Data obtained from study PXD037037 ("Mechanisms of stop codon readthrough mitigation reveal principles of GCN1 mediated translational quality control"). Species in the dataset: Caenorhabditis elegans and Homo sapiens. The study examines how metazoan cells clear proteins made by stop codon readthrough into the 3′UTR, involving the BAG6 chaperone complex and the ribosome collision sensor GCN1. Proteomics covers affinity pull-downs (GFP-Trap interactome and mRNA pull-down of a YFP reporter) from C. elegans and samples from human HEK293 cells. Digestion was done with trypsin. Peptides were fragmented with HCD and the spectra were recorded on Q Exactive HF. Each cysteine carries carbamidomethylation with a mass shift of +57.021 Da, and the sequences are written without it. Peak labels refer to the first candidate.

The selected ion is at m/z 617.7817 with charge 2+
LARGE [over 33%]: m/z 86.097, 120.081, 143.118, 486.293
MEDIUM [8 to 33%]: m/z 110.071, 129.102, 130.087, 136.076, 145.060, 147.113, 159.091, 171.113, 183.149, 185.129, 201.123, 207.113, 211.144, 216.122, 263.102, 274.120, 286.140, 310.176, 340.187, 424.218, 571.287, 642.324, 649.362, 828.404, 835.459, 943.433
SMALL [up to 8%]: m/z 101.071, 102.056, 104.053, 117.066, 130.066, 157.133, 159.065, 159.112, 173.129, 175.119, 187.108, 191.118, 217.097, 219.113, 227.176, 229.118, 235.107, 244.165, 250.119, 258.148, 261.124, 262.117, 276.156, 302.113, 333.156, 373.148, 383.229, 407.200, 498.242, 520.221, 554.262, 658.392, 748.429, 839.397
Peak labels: 147.113 [y1 +K]; 310.176 [y2 +Y]; 424.218 [y3 +N]; 571.287 [y4 +F]; 642.324 [y5 +A]; 828.404 [y6 +W]; 943.433 [y7 +D]; 145.060 [b2 +GS]; 129.102 [y1-H2O]; 130.087 [y1-NH3]; 554.262 [y4-NH3]; 274.120 [b3-H2O]; 117.066 [a2]; 333.156 [internal-AFN]; 373.148 [internal-DWA]; 520.221 [internal-FDWA]; 120.081 [imm F]; 136.076 [imm Y]; 159.091 [imm W]
First choice: GSFDWAFNYK (0.99)
Modified residues: none; Formula: C60H75N13O16; Error: +2.7 ppm; Species: Caenorhabditis elegans; Residues whose order the peaks leave open: G1-S2